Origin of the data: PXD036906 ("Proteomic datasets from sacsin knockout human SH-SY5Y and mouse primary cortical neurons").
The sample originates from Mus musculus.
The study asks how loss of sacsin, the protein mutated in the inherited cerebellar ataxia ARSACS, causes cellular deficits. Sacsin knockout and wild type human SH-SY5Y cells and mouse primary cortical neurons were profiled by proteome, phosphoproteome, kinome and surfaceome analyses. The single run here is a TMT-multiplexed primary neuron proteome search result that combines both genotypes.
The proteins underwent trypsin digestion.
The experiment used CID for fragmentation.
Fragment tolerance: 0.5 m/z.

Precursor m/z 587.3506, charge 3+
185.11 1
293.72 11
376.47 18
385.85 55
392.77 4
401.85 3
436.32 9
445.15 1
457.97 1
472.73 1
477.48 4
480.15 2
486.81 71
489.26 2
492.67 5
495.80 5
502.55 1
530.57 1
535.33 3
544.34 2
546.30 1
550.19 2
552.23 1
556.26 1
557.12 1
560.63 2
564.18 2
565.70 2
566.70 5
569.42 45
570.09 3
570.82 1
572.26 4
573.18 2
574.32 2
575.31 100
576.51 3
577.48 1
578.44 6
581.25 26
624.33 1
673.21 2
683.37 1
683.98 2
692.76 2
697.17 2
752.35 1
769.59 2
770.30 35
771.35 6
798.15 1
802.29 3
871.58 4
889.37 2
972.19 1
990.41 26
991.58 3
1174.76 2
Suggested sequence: (tmt)-SIWSVSTPSPIK(tmt) (almost certain)
Mods: a TMT 6/10/11-plex tag on the N-terminus and a TMT 6/10/11-plex tag on K12
Calculated mass: 1759.0286 Da
Bond coverage: 6 of 11
Protein match: 480-kDa ankyrinG (Ank3, W6PPR4)
Taxon: Mus musculus
Precursor neutral mass: 1759.030 Da
Annotated peaks:
y3++ 293.72
y4 673.21
y5 770.30
y5++ 385.85
y6 871.58
b5 802.29
b7 990.41
b7++ 495.80
b8++ 544.34
b9 1174.76
b11++ 692.76
y3-NH3 569.42
b7-H2O++ 486.81
b8-H2O++ 535.33
y6++ or b6-H2O++ 436.32
precursor-H2O+++ 581.25
y5 M+1 771.35
b7 M+1 991.58